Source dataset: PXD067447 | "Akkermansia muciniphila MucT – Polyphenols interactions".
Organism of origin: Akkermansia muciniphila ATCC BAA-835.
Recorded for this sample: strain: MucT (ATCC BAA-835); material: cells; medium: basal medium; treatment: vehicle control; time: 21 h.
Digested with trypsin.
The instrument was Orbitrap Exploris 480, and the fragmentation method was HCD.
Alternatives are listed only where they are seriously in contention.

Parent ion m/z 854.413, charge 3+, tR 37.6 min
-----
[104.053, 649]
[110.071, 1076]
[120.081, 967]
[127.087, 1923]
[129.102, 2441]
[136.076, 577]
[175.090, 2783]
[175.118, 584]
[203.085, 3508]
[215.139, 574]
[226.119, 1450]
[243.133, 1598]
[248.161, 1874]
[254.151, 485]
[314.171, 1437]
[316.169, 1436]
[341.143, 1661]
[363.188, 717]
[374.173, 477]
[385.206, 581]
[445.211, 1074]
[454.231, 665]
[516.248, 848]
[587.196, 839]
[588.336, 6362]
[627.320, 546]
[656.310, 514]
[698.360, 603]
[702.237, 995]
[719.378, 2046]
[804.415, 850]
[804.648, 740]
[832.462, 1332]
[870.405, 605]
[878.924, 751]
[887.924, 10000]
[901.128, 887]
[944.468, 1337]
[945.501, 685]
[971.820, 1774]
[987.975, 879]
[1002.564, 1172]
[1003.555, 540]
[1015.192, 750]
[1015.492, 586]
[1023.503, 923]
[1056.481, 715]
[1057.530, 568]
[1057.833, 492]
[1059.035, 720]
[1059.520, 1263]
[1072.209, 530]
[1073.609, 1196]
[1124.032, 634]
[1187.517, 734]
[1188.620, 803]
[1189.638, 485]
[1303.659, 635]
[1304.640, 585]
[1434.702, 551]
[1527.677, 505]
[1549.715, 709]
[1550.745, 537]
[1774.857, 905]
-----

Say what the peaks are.
104.053 M immonium
129.102 y1-H2O+
175.090 a2+
203.085 b2+
215.139 int LE-CO
226.119 int PQ
243.133 int LE
248.161 y2+
314.171 int LEA
316.169 b3+
363.188 y3+
374.173 int MLE
385.206 int LEAA
445.211 b4+
454.231 int LPQD
516.248 b5+
588.336 y5+
656.310 b7-H2O+
702.237 int PQDMDD
719.378 y6+
832.462 y7+
878.924 y16-H2O++
887.924 y16++
944.468 y17++
987.975 y18++
1002.564 y9+
1023.503 y19++
1059.035 y20++
1073.609 y10+
1188.620 y11+
1303.659 y12+
1434.702 y13+
1549.715 y14+
1774.857 y16+

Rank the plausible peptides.
AMLEAASLPQDMDDAGLLMPKDTK (0.99)

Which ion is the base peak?
That peak, m/z 887.924, is y16++: the last 16 residues (PQDMDDAGLLMPKDTK), charge 2+.

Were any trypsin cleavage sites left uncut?
Missed cleavage count: 1; located after K21.

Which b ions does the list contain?
b2, b3, b4 and b5.